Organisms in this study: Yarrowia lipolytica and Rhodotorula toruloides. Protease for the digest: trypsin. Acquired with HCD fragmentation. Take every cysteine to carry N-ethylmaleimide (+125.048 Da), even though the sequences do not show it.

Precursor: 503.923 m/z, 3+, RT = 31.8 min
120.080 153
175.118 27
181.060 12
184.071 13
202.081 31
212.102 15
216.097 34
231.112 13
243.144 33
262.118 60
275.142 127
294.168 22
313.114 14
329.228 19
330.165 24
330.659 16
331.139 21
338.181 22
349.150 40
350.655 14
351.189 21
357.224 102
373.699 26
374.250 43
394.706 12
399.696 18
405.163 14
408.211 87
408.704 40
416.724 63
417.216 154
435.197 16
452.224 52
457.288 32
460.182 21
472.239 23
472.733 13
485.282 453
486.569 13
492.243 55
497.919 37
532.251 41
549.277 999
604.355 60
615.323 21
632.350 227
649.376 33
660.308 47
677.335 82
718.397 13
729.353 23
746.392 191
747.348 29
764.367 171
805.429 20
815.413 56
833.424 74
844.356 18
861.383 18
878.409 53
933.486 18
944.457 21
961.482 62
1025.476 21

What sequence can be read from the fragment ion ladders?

The precursor ion at m/z 503.923 carries charge 3+, so its neutral mass is 1508.747 Da.

The y series goes from the C-terminus, and its starting value is water plus a proton (19.018):
y1 175.118: +156.100 = R
y2 338.181: +163.063 = Y
y3 452.224: +114.043 = N
y4 549.277: +97.053 = P
y5 677.335: +128.058 = Q
y6 764.367: +87.032 = S
y7 878.409: +114.042 = N
y8 1025.476: +147.067 = F
The last y ion falls 484.28 short of MH+, which corresponds to a gap, left open

We read the b series from the N-terminus, starting from a proton (1.007):
b(n) 357.224: +356.217 = a gap, left open
b(n) 485.282: +128.058 = Q
b(n) 632.350: +147.068 = F
b(n) 746.392: +114.042 = N
b(n) 833.424: +87.032 = S
b(n) 961.482: +128.058 = Q

That gives {356.217}QFNSQPNYR; these steps do not settle the rest.

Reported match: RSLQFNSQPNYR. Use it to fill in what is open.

RSL accounts for the 356.217 gap (calc. 356.217).
Calculated mass 1508.748 Da; observed 1508.747 Da.

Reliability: 99%
Peaks accounted for: 120.080: Imm-F; 175.118: y1; 184.071: NS-H2O internal; 202.081: NS internal; 212.102: PN internal; 216.097: SQ internal; 243.144: b4^2; 262.118: FN internal; 275.142: y4^2; 329.228: a3; 330.659: y5-NH3^2; 331.139: FNS-H2O internal; 338.181: y2; 349.150: FNS internal; 357.224: b3; 373.699: b6^2; 408.211: b7-H2O^2; 408.704: b7-NH3^2; 417.216: b7^2; 435.197: y3-NH3; 452.224: y3; 457.288: a4; 472.239: b8-H2O^2; 472.733: b8-NH3^2; 485.282: b4; 497.919: precursor-H2O^3; 532.251: y4-NH3; 549.277: y4; 604.355: a5; 615.323: b5-NH3; 632.350: b5; 660.308: y5-NH3; 677.335: y5; 718.397: a6; 746.392: b6; 764.367: y6; 805.429: a7; 815.413: b7-H2O; 833.424: b7; 861.383: y7-NH3; 878.409: y7; 933.486: a8; 944.457: b8-NH3; 961.482: b8; 1025.476: y8